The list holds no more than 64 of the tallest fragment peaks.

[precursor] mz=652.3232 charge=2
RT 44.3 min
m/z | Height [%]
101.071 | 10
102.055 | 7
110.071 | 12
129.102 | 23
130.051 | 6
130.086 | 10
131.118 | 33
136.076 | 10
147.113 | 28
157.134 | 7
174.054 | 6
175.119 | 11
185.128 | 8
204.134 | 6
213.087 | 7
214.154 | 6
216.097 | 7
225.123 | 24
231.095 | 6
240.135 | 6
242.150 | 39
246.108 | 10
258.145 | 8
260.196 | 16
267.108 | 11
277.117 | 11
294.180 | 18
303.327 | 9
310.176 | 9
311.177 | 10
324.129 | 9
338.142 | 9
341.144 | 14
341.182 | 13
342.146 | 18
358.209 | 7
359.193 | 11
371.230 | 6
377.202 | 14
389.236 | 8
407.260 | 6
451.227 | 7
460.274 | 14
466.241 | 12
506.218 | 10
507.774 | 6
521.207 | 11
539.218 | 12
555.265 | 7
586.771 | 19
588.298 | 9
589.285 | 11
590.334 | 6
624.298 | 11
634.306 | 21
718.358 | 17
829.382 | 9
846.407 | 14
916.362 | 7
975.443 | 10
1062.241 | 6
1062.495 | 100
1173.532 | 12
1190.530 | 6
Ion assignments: 147.113 [y1], 260.196 [y2], 389.236 [y3], 460.274 [y4], 718.358 [y6], 846.407 [y7], 1062.495 [y9], 1190.530 [y10], 242.150 [b2], 129.102 [y1-18], 130.086 [y1-17], 371.230 [y3-18], 829.382 [y7-17], 1173.532 [y10-17], 586.771 [y10-18(2+)], 225.123 [b2-17], 311.177 [b3-18], 214.154 [a2], 216.097 [internal QS], 101.071 [imm Q], 102.055 [imm E]
Best hit: IQSEQEEAELK
Estimated confidence: 0.99
Modified residues: none
Molecular formula: C54H90N14O23
Precursor mass error: +1.2 ppm
Share of listed intensity explained: 47%
Cleavages seen: 8 of 10
Observed mass: 1302.632 Da
Order not fixed by the main ion series: S3-E4

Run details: Proteolysis: trypsin. Which fragmentation method? HCD.